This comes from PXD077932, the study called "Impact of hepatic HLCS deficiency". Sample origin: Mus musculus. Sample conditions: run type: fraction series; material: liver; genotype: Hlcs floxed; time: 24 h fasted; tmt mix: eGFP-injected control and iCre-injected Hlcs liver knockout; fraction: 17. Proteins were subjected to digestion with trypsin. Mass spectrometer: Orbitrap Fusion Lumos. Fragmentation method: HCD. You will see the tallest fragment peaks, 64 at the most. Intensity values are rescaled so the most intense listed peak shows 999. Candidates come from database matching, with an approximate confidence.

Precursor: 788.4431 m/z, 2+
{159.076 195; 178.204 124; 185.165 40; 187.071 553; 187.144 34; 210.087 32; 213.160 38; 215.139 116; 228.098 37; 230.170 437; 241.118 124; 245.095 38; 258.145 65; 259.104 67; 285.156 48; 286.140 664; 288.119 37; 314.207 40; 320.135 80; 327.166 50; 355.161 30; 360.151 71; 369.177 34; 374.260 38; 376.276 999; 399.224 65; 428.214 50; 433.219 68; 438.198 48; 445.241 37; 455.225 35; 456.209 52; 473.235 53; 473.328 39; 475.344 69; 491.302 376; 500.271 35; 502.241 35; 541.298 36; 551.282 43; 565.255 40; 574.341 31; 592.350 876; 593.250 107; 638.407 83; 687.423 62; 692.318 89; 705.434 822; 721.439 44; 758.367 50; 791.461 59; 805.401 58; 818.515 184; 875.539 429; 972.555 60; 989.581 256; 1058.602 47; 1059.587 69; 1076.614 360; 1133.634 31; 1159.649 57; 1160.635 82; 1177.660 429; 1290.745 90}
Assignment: DAVITSNGLLTDK[+229.1629] (confidence 99%)
Calculated mass: 1574.8718 Da; Matched intensity: 82%; Bonds covered: 11 of 12; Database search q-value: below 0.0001; From protein: Alpha-aminoadipic semialdehyde synthase, mitochondrial (Aass, Q99K67); Residues: 446-458; Measured neutral mass: 1574.872 Da
Peak assignments:
{159.076 195 a2; 178.204 124 ?; 185.165 40 internal VI-CO; 187.071 553 b2; 187.144 34 internal IT-CO; 210.087 32 ?; 213.160 38 internal VI; 215.139 116 internal IT; 228.098 37 ?; 230.170 437 whole tag; 241.118 124 ?; 245.095 38 ?; 258.145 65 a3; 259.104 67 internal SNG; 285.156 48 internal NGL; 286.140 664 b3; 288.119 37 ?; 314.207 40 internal VIT; 320.135 80 ?; 327.166 50 ?; 355.161 30 ?; 360.151 71 internal TSNG; 369.177 34 ?; 374.260 38 ?; 376.276 999 y1; 399.224 65 b4; 428.214 50 ?; 433.219 68 ?; 438.198 48 ?; 445.241 37 ?; 455.225 35 ?; 456.209 52 ?; 473.235 53 ?; 473.328 39 ?; 475.344 69 ?; 491.302 376 y2; 500.271 35 b5; 502.241 35 ?; 541.298 36 ?; 551.282 43 ?; 565.255 40 ?; 574.341 31 y3-H2O; 592.350 876 y3; 593.250 107 ?; 638.407 83 ?; 687.423 62 y4-H2O; 692.318 89 ?; 705.434 822 y4; 721.439 44 ?; 758.367 50 b8; 791.461 59 ?; 805.401 58 ?; 818.515 184 y5; 875.539 429 y6; 972.555 60 y7-NH3; 989.581 256 y7; 1058.602 47 y8-H2O; 1059.587 69 y8-NH3; 1076.614 360 y8; 1133.634 31 ?; 1159.649 57 y9-H2O; 1160.635 82 y9-NH3; 1177.660 429 y9; 1290.745 90 y10}